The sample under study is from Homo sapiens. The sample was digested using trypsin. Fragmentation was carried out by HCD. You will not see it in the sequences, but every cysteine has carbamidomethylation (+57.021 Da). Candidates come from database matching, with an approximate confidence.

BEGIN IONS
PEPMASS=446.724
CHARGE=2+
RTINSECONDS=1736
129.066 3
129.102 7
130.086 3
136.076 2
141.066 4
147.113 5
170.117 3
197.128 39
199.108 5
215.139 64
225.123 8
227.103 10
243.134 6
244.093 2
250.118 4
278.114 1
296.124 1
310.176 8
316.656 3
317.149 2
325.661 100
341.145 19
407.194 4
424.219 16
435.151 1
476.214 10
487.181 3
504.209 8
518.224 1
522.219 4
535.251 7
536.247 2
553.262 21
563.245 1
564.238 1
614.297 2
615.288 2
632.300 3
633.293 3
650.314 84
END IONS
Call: ELPENYK
Match probability: 0.99
Modified residues: none
Calculated monoisotopic mass: 891.4338 Da
Share of listed intensity explained: 84%
Protein match: Nucleoside diphosphate-linked moiety X motif 6 (NUDT6, P53370)
Position in protein: 304-310
Organism: Homo sapiens
Precursor neutral mass: 891.433 Da
Order not fixed by the main ion series: E1-L2
Assignments:
325.661	y5++
650.314	y5
215.139	a2
553.262	y4
341.145	int. PEN
424.219	y3
227.103	int. PE
504.209	int. PENY
225.123	b2-H2O
310.176	y2
535.251	y4-H2O
129.102	y1-H2O
243.134	b2
199.108	int. PE-CO
147.113	y1
407.194	y3-NH3
250.118	int. NY-CO
633.293	y5-NH3
130.086	y1-NH3
632.300	y5-H2O
316.656	y5-H2O++
317.149	y5-NH3++
136.076	imm Y
244.093	int. EN
278.114	int. NY